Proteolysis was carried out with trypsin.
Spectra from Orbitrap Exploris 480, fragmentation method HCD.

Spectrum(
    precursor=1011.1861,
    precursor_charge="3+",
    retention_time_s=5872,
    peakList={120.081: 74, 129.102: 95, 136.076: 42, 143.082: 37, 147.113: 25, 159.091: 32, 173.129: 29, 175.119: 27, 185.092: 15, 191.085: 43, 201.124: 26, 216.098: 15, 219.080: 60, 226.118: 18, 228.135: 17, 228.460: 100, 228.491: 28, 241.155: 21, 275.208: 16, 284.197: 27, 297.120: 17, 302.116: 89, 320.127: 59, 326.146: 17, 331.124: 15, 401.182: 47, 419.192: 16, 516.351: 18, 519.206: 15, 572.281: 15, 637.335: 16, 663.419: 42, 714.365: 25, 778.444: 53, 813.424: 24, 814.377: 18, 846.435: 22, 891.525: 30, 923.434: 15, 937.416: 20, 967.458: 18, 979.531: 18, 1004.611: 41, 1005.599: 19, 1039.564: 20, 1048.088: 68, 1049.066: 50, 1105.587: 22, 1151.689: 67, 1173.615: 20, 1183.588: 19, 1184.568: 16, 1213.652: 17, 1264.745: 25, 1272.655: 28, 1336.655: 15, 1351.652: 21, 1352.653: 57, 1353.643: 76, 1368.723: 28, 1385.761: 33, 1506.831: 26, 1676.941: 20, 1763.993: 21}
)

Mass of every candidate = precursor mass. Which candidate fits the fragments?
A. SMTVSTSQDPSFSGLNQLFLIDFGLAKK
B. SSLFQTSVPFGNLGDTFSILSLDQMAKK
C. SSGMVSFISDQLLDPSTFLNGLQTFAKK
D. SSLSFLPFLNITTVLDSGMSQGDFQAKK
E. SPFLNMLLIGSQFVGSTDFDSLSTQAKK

A. Ion matches (b and y): 16 for A, 2 for B, 2 for C, 2 for D and 5 for E.

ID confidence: 99%
Interpreted peaks: 129.102 = y1-18, 302.116 = b3-18, 120.081 = immonium F, 1048.088 = y19^2, 1151.689 = y10, 219.080 = b2, 320.127 = b3, 778.444 = y7, 401.182 = b4-18, 191.085 = a2, 663.419 = y6, 1004.611 = y9, 891.525 = y8, 173.129 = TV-28 internal, 201.124 = TV internal, 147.113 = y1, 1264.745 = y11, 1105.587 = y20^2, 1763.993 = y16, 1676.941 = y15, 1039.564 = y19-17^2, 516.351 = y5, 228.135 = LN internal, 419.192 = b4, 275.208 = y2, 185.092 = PS internal, 216.098 = SQ internal, 331.124 = SQD internal